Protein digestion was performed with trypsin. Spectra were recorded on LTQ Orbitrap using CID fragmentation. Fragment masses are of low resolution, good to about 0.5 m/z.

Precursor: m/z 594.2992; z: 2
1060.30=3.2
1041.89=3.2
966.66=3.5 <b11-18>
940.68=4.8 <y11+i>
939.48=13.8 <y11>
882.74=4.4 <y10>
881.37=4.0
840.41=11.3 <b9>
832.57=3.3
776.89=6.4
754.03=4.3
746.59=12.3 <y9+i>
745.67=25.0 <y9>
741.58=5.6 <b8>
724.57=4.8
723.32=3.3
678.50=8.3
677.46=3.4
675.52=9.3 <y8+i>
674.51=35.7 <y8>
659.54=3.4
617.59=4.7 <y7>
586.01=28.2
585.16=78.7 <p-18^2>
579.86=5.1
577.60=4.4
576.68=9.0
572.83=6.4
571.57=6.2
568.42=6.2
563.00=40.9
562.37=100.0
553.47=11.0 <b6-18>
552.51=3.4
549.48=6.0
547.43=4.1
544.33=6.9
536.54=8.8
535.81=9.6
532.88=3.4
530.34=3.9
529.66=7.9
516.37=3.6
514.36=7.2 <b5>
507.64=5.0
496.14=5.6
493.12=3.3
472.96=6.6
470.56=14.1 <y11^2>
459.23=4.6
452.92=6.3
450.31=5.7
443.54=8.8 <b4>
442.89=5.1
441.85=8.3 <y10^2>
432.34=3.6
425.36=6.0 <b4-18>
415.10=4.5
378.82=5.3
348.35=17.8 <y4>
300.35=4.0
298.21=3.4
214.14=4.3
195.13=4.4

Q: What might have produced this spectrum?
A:
* TM[Oxidation]GHAGAVVSGGK, 0.99

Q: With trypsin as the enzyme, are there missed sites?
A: No.

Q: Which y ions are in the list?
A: y4, y7, y8, y9, y10 and y11.

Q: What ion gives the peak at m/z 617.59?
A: m/z 617.59 corresponds to y7, i.e. the last 7 residues (AVVSGGK), charge 1+.

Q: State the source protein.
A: Succinate--CoA ligase [ADP-forming] subunit alpha (sucD, A0A8I2GV05, Rhizobium leguminosarum), residues 254 to 266.